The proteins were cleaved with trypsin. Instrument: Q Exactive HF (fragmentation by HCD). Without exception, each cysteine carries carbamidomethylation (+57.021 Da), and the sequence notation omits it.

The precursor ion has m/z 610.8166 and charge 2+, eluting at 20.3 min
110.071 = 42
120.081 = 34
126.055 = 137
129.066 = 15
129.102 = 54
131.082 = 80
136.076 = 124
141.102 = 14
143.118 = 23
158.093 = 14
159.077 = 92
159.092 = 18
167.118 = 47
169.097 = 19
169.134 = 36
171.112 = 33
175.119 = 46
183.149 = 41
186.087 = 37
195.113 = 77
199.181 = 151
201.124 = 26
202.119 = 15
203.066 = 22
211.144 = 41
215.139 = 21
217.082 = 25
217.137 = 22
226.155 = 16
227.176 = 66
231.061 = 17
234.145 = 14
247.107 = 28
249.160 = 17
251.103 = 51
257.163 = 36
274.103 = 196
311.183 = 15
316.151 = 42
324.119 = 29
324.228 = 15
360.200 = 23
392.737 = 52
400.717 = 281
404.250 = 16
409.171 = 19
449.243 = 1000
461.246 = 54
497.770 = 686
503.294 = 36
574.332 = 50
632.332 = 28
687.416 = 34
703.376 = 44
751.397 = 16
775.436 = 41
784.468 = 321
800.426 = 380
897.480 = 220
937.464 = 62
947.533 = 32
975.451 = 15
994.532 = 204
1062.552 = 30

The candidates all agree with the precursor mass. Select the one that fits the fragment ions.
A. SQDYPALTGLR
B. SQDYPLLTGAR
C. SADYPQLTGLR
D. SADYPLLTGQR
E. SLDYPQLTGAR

D, i.e. SADYPLLTGQR. b and y ions with a match: 1 for A, 1 for B, 8 for C, 11 for D and 3 for E.

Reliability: secure
Marked peaks: y1 at 175.119, y3 at 360.200, y4 at 461.246, y5 at 574.332, y6 at 687.416, y7 at 784.468, y7++ at 392.737, y8 at 947.533, y9 at 1062.552, b2 at 159.077, b3 at 274.103, y1-NH3 at 158.093, a2 at 131.082, internal PLL at 324.228, Imm-Y at 136.076